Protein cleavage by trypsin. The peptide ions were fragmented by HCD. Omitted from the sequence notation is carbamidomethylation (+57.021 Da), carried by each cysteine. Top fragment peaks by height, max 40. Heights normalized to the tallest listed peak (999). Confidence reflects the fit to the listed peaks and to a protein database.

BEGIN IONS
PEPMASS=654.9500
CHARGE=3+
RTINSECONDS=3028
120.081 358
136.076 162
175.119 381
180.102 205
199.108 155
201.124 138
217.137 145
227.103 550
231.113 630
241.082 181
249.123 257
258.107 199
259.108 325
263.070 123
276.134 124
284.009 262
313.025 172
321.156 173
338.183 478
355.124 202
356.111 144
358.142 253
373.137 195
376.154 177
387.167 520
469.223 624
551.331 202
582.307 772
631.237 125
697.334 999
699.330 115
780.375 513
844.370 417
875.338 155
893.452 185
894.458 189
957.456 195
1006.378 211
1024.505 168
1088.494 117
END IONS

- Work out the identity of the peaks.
  175.119 [y1], 338.183 [y2], 469.223 [y3], 582.307 [y4], 697.334 [y5], 844.370 [y6], 957.456 [y7], 1088.494 [y8], 875.338 [b7], 1006.378 [b8], 321.156 [y2-NH3], 780.375 [y6-CH4SO], 893.452 [y7-CH4SO], 259.108 [b2-H2O], 387.167 [b3-H2O], 631.237 [b5-H2O], 249.123 [a2], 199.108 [internal PE-CO], 227.103 [internal PE], 258.107 [internal QE], 263.070 [internal M[Oxidation]D], 276.134 [internal FQ], 355.124 [internal QED-H2O], 358.142 [internal PEM], 373.137 [internal QED], 376.154 [internal LM[Oxidation]D], 120.081 [immonium F], 136.076 [immonium Y], 894.458 [y7-CH4SO M+1]

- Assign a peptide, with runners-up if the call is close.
  EFQEDPEMLM[Oxidation]DLMYR (confidence 0.99)